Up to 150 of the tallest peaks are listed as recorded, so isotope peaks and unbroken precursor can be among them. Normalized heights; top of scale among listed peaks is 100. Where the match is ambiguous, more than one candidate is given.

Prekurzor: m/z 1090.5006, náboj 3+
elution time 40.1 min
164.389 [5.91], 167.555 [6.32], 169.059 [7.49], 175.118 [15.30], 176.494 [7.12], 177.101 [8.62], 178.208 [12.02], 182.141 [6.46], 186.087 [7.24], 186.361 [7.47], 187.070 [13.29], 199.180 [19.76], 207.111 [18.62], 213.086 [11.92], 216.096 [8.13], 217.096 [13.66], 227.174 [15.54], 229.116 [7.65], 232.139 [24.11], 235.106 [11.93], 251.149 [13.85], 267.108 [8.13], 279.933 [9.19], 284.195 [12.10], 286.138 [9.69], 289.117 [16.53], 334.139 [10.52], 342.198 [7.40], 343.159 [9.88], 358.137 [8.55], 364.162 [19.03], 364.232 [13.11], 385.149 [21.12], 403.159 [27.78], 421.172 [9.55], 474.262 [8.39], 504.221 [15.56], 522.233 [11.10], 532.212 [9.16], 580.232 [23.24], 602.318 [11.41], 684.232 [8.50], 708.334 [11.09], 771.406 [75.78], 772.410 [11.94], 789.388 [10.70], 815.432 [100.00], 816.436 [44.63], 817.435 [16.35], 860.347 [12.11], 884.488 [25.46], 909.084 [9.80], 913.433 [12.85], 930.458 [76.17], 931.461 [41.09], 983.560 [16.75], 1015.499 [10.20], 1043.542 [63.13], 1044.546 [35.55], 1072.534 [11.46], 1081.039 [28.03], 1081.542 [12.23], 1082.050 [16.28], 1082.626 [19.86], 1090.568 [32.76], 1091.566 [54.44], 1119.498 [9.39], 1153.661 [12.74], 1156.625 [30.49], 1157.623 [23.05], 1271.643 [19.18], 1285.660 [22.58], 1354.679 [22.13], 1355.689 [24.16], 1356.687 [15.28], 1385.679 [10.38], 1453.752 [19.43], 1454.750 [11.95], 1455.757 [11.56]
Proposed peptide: EGFSFFNTDPEHTDKVM(+15.99)DILN(+0.98)NVQLEGR
Reliability: probable, 85%
PTMs: oxidation on M17 and deamidation on N21; Precursor mass error: -5.6 ppm; Explained intensity: 51%; Backbone bonds with an ion: 12 of 27; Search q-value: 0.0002; From protein: RNA helicase (Fjoh_2402, A5FH88); Protein's organism: Flavobacterium johnsoniae; Residues whose order the peaks leave open: E1-G2, F5-M17, N22-V23, L25-E26
Peaks accounted for: 169.059 -> b2-H2O, 175.118 -> y1, 187.070 -> b2, 232.139 -> y2, 334.139 -> b3, 342.198 -> int. DIL, 343.159 -> int. LN(+0.98)N, 364.162 -> int. PEH, 403.159 -> b4-H2O, 421.172 -> b4, 474.262 -> y4, 580.232 -> int. PEHTD, 602.318 -> y5, 815.432 -> y7, 816.436 -> y7 M+1, 817.435 -> y7 M+2, 913.433 -> y8-NH3, 930.458 -> y8, 931.461 -> y8 M+1, 1043.542 -> y9, 1044.546 -> y9 M+1, 1156.625 -> y10, 1157.623 -> y10 M+1, 1271.643 -> y11, 1354.679 -> y12-CH4SO, 1355.689 -> y12-CH4SO M+1, 1356.687 -> y12-CH4SO M+2, 1453.752 -> y13-CH4SO, 1454.750 -> y13-CH4SO M+1, 1455.757 -> y13-CH4SO M+2

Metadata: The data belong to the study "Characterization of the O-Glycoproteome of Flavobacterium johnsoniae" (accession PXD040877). The sample was obtained from Flavobacterium johnsoniae UW101. Experimental condition: strain: UW101; material: soluble fraction; extract: SDS-PAGE gel bands, trypsin digest. Proteolysis was carried out with trypsin. The instrument in this experiment was Orbitrap Fusion Lumos.